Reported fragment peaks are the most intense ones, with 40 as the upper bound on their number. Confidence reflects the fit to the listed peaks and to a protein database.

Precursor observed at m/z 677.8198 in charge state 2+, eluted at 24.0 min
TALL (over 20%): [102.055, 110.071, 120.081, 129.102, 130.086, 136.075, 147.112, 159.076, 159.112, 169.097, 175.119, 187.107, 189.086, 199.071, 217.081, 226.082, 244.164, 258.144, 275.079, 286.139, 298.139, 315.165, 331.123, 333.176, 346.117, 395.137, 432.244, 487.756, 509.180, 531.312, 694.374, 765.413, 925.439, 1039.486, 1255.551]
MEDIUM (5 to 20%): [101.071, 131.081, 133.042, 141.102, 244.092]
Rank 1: VSENC(cam)AYVVE(cam)K
Reliability: 0.90
PTMs: carbamidomethylation on C5 and carbamidomethylation on E10
Monoisotopic mass: 1353.6235 Da
Precursor mass error: +1.2 ppm
Intensity explained: 86%
Bond coverage: 10 of 10
Source protein: Superoxide dismutase (PTTT1_LOCUS13902, A0A8J9S3M0)
Location: 198-208
Taxon: Phaeodactylum tricornutum
Precursor neutral mass: 1353.625 Da
Residues the ladder does not order: none
Identified fragments: 102.055 is immonium E; 129.102 is y(1)-H2O; 130.086 is y(1)-NH3; 133.042 is immonium C(cam); 136.075 is immonium Y; 147.112 is y(1); 159.112 is a(2); 169.097 is b(2)-H2O; 187.107 is b(2); 189.086 is SE-CO internal; 199.071 is SE-H2O internal; 217.081 is SE internal; 226.082 is EN-H2O internal; 244.092 is EN internal; 258.144 is VE(cam)-CO internal; 275.079 is NC(cam) internal; 286.139 is VE(cam) internal; 298.139 is b(3)-H2O; 315.165 is y(2)-H2O; 331.123 is SEN internal; 333.176 is y(2); 346.117 is NC(cam)A internal; 395.137 is C(cam)AY internal; 432.244 is y(3); 509.180 is NC(cam)AY internal; 531.312 is y(4); 694.374 is y(5); 765.413 is y(6); 925.439 is y(7); 1039.486 is y(8); 1255.551 is y(10)

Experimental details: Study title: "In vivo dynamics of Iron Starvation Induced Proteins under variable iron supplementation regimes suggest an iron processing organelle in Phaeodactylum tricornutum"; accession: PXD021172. Organism of origin: Phaeodactylum tricornutum. Experimental condition: material: cells. Protein cleavage by trypsin. Tandem mass spectra were obtained on Q Exactive Plus.